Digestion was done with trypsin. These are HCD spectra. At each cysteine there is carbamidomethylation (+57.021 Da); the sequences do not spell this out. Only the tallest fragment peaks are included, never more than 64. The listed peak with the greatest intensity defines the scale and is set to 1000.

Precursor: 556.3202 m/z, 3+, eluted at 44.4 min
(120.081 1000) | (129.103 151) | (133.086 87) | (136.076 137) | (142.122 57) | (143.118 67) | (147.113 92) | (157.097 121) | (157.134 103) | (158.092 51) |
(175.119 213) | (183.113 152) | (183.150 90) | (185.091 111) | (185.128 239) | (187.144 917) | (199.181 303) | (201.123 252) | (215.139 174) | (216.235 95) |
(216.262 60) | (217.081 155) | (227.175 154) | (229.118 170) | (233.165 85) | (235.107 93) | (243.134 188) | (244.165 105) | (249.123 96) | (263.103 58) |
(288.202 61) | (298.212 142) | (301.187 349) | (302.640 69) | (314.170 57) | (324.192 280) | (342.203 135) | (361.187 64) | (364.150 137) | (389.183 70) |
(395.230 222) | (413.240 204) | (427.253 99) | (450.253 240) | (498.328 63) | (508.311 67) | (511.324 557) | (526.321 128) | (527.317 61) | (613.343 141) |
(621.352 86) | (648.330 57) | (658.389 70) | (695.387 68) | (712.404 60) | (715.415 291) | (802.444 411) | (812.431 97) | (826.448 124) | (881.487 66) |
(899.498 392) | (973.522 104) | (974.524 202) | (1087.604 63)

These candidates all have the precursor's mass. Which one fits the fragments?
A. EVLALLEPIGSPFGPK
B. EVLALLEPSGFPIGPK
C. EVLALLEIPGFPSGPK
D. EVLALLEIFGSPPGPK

EVLALLEPSGFPIGPK, listed as B.

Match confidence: 99%
Ion assignments: 120.08 (imm(F)) | 129.10 (y1-18) | 147.11 (y1) | 157.10 (PS-28 internal) | 157.13 (LA-28 internal) | 185.09 (PS internal) | 185.13 (LA internal) | 199.18 (LL-28 internal) | 201.12 (a2) | 215.14 (LE-28 internal) | 227.18 (LL internal) | 229.12 (b2) | 243.13 (LE internal) | 244.17 (y2) | 298.21 (LAL internal) | 301.19 (y3) | 324.19 (b3-18) | 342.20 (b3) | 389.18 (PSGF internal) | 395.23 (b4-18) | 413.24 (b4) | 427.25 (ALLE internal) | 450.25 (y9^2) | 498.33 (a5) | 508.31 (b5-18) | 511.32 (y5) | 526.32 (b5) | 658.39 (y6) | 715.42 (y7) | 802.44 (y8) | 881.49 (y9-18) | 899.50 (y9)